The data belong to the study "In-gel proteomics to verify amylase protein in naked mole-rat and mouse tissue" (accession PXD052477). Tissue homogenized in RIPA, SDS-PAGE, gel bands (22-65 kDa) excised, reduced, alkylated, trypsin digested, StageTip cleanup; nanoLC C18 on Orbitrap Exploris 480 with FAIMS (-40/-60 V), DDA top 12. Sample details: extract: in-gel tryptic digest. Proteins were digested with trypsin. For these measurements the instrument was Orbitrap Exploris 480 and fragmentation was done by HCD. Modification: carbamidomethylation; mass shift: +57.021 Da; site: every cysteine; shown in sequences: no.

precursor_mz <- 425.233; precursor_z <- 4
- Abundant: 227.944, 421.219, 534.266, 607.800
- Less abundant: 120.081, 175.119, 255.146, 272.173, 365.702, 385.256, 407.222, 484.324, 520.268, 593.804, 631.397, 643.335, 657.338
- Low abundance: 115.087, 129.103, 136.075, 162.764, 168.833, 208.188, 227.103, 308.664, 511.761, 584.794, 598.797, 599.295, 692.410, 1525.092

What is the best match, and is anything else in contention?
RESSRPQPEFVLPR
How sure: 99%

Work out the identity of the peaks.
534.266 [b9++] | 421.219 [b7++] | 607.800 [b10++] | 272.173 [y2] | 120.081 [immonium F] | 385.256 [y3] | 484.324 [y4] | 175.119 [y1] | 631.397 [y5] | 657.338 [b11++] | 255.146 [y2-NH3] | 308.664 [b5++] | 599.295 [b5-NH3] | 598.797 [b10-H2O++] | 227.103 [internal-PE]

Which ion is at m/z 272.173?
The ion observed at m/z 272.173 is y2. It represents the last 2 residues (PR), charge 1+.

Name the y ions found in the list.
y1, y2, y3, y4 and y5.

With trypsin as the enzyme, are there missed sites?
n = 1; after R1.

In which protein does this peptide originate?
Caytaxin (GW7_07332, G5BBD4, Heterocephalus glaber), residues 671 to 684; number of other genes with the same peptide: 1.